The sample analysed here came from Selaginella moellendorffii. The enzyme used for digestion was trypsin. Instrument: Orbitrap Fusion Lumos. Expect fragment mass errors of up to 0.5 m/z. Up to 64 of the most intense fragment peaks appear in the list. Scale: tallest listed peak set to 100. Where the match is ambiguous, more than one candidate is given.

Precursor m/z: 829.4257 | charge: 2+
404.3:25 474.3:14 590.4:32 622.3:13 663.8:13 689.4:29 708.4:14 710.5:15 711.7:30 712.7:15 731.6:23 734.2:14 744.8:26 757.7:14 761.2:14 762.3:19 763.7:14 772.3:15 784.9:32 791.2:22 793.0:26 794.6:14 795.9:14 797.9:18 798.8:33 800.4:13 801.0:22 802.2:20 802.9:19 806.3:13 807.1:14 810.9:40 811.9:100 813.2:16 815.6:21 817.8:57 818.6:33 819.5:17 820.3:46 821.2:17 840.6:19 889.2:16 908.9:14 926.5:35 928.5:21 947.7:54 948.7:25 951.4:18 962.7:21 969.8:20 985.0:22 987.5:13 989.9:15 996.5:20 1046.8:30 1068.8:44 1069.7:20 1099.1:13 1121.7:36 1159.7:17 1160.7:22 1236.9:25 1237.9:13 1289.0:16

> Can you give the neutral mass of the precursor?
M = (m/z − 1.00728) × 2 = 1656.837 Da.

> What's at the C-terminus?
The residue is arginine (R).

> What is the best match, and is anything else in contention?
  LGQAELVEEVSVGDGR (prob. 0.99)

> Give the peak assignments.
404.3 y4, 590.4 y6, 689.4 y7, 818.6 y8, 947.7 y9, 1046.8 y10, 1159.7 y11, 1289.0 y12, 744.8 y14²⁺, 711.7 b7, 840.6 b8, 969.8 b9, 1068.8 b10, 1236.9 b12-H2O, 820.3 precursor-H2O²⁺, 712.7 b7 iso1, 819.5 y8 iso1, 948.7 y9 iso1, 1069.7 b10 iso1, 1237.9 b12-H2O iso1